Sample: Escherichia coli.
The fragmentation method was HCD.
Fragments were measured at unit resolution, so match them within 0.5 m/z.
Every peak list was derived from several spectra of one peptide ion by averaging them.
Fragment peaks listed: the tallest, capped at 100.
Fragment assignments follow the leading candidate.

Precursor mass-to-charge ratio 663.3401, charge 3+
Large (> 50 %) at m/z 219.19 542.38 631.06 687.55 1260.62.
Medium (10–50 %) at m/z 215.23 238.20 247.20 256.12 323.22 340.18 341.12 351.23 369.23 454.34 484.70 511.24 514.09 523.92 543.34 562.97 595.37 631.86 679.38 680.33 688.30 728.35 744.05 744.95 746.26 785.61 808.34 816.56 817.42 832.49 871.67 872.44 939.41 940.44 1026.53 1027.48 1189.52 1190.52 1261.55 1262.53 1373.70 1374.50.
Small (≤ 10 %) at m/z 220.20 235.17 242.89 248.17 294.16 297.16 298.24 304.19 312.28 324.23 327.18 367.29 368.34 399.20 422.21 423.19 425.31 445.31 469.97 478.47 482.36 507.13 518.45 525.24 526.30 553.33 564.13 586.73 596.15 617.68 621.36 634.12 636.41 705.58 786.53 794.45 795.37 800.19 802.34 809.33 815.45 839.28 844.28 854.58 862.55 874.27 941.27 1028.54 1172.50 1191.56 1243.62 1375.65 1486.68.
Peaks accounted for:
  445.31 y(5)
  542.38 y(6) +P
  679.38 y(7) +H
  340.18 y(7)(2+)
  808.34 y(8) +E
  939.41 y(9) +M
  1026.53 y(10) +S
  514.09 y(10)(2+)
  1189.52 y(11) +Y
  595.37 y(11)(2+)
  1260.62 y(12) +A
  631.06 y(12)(2+)
  1373.70 y(13) +I
  687.55 y(13)(2+)
  1486.68 y(14) +L
  744.05 y(14)(2+)
  794.45 y(15)(2+) +T
  871.67 y(17)(2+) +GP
  247.20 b(2) +FV
  304.19 b(3) +G
  728.35 b(7)
  1172.50 y(11)-NH3
  1243.62 y(12)-NH3
  785.61 y(15)-H2O(2+)
  862.55 y(17)-H2O(2+)
  219.19 a(2)
  543.34 y(6) 13C
  680.33 y(7) 13C
  809.33 y(8) 13C
  940.44 y(9) 13C
  1027.48 y(10) 13C
  1190.52 y(11) 13C
  1261.55 y(12) 13C
Candidates, best first:
1) FVGPTLIAYSMEHPGAAAR, confident
Formula: C90H138N24O25S; Intensity explained: 59%; Bond coverage: 13 of 18; Protein's organism: Escherichia coli